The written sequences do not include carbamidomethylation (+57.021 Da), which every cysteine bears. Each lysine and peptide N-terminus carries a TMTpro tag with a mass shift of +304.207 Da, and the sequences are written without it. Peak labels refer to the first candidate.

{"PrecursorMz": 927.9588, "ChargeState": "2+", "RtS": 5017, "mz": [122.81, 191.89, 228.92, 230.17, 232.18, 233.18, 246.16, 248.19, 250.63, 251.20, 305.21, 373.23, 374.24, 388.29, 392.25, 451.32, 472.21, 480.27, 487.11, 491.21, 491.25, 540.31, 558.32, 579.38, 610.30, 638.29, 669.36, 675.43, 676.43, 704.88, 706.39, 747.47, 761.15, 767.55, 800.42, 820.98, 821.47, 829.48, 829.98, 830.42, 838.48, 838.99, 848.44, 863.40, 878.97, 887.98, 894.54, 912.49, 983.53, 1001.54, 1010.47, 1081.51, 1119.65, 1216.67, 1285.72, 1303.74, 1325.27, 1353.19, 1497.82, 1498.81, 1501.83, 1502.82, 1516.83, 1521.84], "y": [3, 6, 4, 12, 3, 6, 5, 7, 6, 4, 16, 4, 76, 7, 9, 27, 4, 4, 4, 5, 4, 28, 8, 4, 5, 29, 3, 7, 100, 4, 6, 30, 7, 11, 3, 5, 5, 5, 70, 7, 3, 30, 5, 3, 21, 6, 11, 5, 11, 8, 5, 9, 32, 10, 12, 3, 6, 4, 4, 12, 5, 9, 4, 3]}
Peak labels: 305.21 intact tag, 451.32 y1, 472.21 b1, 579.38 y2, 638.29 b3-H3PO4, 676.43 y3, 747.47 y4, 863.40 b5-H3PO4, 878.97 precursor-H3PO4 2+, 894.54 y5, 1010.47 b6-H3PO4, 1081.51 b7-H3PO4, 1119.65 y7, 1285.72 y9-H3PO4
Sequence: S[Phospho]PS[Phospho]PQFAPQK
Estimated confidence: firm
Calculated mass: 1853.8975 Da
Backbone bonds with an ion: 7 of 9
Protein: Protein Shroom2 (Shroom2, A2ALU4)
Location: 1041-1050
Taxon: Mus musculus
Observed mass: 1853.903 Da

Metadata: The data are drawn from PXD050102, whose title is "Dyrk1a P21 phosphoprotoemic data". Species sampled: Mus musculus. Sample details: material: whole brain; time: postnatal day 21; extract: phosphopeptide immunoaffinity enrichment. Proteolytic enzyme: trypsin. Data were collected with HCD fragmentation on Orbitrap Fusion.